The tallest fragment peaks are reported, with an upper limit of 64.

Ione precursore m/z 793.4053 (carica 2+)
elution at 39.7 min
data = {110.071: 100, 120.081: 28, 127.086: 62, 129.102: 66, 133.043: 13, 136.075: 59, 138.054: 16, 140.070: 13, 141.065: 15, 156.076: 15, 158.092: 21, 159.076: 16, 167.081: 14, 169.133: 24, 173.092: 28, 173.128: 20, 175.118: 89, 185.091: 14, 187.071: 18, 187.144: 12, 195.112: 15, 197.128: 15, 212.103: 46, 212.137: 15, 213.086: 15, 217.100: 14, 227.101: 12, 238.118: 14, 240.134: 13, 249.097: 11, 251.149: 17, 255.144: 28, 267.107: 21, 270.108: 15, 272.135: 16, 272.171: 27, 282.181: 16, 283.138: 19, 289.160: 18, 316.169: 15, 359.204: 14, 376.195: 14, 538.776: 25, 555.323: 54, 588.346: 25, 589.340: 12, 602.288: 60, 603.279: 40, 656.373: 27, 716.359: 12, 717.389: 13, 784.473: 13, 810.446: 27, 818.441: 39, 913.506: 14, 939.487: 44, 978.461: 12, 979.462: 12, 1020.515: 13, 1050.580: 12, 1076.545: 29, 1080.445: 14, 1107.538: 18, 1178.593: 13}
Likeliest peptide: PVPNASSDFTVQAPR
Confidence: confident, 99%
Other possibilities: none close
PTMs: none | Calculated mass: 1584.7896 Da | Intensity explained: 21% | Bonds covered: 6 of 14 | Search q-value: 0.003 | Observed mass: 1584.796 Da | Peptide ends: one end was not made by the enzyme
Fragment annotation:
- imm F, 120.08
- y1-NH3, 158.09
- a2, 169.13
- y1, 175.12
- b2, 197.13
- y2-NH3, 255.14
- y2, 272.17
- int(PNA), 283.14
- y7, 818.44
- y9, 1020.52
- y10, 1107.54

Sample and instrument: Taxon: Vicugna pacos. Sample details: material: follicular fluid; time: preovulatory (7-9 mm follicles). The protease used was trypsin. Acquired on Q Exactive with HCD.